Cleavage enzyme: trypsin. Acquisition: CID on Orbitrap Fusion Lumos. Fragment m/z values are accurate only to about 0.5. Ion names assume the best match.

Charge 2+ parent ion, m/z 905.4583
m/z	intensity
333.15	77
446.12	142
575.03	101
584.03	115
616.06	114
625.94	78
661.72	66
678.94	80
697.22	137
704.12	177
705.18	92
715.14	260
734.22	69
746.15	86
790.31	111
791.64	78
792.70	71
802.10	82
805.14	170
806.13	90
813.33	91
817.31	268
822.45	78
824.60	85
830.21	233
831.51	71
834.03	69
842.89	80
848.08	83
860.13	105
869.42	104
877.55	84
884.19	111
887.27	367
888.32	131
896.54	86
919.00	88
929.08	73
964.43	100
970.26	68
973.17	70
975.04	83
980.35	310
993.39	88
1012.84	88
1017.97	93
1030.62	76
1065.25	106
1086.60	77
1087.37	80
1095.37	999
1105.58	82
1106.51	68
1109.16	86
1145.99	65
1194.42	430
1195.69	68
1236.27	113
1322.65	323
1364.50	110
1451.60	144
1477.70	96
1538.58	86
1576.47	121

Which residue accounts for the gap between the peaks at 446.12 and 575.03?
With a residue mass of 129.04, glutamate (E) matches the gap of 128.91.

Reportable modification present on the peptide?
None.

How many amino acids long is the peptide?
Its length is 16 residues.

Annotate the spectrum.
333.15 y3 +VSK, 446.12 y4 +L, 575.03 y5 +E, 704.12 y6 +E, 817.31 y7 +L, 980.35 y8 +Y, 1095.37 y9 +D, 1194.42 y10 +V, 1322.65 y11 +Q, 661.72 y11++, 1451.60 y12 +E, 1538.58 y13 +S, 805.14 y14++ +A, 616.06 b6, 715.14 b7 +V, 830.21 b8 +D, 993.39 b9 +Y, 1364.50 b12 +LEE, 1576.47 b14 +LV, 697.22 b7-H2O, 896.54 prec-H2O++, 705.18 y6 isotope

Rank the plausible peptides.
LSASEQVDYLEELVSK - 99%

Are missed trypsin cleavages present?
Zero missed sites.

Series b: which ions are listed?
b6, b7, b8, b9, b12 and b14.